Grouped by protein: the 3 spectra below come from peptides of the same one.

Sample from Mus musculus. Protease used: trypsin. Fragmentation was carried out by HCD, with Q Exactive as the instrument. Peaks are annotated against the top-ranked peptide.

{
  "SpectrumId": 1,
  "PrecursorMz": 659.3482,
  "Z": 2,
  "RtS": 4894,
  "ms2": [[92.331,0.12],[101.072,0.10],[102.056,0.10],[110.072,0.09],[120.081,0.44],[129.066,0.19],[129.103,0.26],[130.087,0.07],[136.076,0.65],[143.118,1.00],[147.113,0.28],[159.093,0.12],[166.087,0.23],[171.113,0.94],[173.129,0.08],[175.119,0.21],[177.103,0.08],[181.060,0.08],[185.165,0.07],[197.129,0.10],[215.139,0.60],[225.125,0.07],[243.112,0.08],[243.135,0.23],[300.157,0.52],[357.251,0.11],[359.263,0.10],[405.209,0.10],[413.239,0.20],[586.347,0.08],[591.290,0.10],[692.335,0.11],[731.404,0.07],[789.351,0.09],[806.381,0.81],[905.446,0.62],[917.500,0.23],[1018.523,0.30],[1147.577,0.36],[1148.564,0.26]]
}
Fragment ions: 175.119 y1 +R, 405.209 y3 +TE, 591.290 y4 +W, 692.335 y5 +T, 806.381 y6 +N, 905.446 y7 +V, 1018.523 y8 +L, 1147.577 y9 +E, 171.113 b2 +AV, 300.157 b3 +E, 413.239 b4 +L, 789.351 y6-NH3, 143.118 a2, 215.139 internal EL-CO, 225.125 internal EL-H2O, 243.135 internal EL, 102.056 imm(E), 159.093 imm(W)
Top hit: AVELVNTWTER
Confidence in the match: 99%

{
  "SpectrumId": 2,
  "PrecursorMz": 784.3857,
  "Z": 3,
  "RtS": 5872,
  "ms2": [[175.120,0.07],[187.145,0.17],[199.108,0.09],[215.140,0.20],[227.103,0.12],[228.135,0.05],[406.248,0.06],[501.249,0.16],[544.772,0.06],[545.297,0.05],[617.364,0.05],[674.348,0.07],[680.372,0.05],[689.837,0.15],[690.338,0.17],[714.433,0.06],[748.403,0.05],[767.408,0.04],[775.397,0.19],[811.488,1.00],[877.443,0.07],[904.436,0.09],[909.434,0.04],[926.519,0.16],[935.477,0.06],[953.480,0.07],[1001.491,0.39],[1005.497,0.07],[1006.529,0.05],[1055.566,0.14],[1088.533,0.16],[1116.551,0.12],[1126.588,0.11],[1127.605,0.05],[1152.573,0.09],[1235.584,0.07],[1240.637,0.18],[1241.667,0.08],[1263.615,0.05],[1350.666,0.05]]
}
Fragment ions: 175.120 y1 +R, 545.297 y4 +ELQ, 674.348 y5 +E, 775.397 y6 +T, 904.436 y7 +E, 1001.491 y8 +P, 501.249 y8 2+, 1088.533 y9 +S, 544.772 y9 2+, 1235.584 y10 +F, 215.140 b2 +IT, 680.372 b6, 767.408 b7 +S, 953.480 b8 +W, 1116.551 b9 +Y, 1263.615 b10 +F, 1350.666 b11 +S, 935.477 b8-H2O, 187.145 a2, 199.108 internal PE-CO, 227.103 internal PE
Top hit: ITQSHLSWYFSPETEELQR
Confidence in the match: 99%
Likely interfering peptide: TLINAEDPPMIVVR (2+, m/z 784.43): 714.433 y6, 811.488 y7, 926.519 y8, 1126.588 y10, 1240.637 y11

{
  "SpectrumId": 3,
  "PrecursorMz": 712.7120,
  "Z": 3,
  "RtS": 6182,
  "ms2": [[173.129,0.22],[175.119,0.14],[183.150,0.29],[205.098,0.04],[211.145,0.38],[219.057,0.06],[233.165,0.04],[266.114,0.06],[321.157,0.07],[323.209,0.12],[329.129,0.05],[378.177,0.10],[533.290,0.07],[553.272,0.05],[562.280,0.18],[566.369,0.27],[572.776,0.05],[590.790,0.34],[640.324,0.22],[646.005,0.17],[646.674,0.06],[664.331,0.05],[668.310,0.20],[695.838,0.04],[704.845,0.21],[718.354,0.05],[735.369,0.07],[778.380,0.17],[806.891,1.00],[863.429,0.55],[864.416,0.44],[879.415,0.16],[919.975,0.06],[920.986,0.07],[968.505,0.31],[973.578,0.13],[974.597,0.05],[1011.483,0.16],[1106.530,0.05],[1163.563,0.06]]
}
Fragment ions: 175.119 y1 +R, 562.280 y10 2+, 590.790 y11 2+ +G, 640.324 y12 2+ +V, 704.845 y13 2+ +E, 778.380 y14 2+ +F, 806.891 y15 2+ +G, 863.429 y16 2+ +I, 919.975 y17 2+ +L, 968.505 y18 2+ +P, 646.005 y18 3+, 1106.530 y10-NH3, 553.272 y10-H2O 2+, 695.838 y13-H2O 2+, 173.129 a2, 183.150 internal LP-CO, 205.098 internal GF, 211.145 internal LP
Top hit: SLPLIGFEVGPPEAGERPDR
Confidence in the match: 99%

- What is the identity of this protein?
  FYVE, RhoGEF and PH domain-containing protein 1 (Fgd1, P52734).

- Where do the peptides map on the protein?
  AVELVNTWTER (476-486), SLPLIGFEVGPPEAGERPDR (866-885), ITQSHLSWYFSPETEELQR (891-909).

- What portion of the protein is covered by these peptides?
  A total of 50 of 960 residues (5%).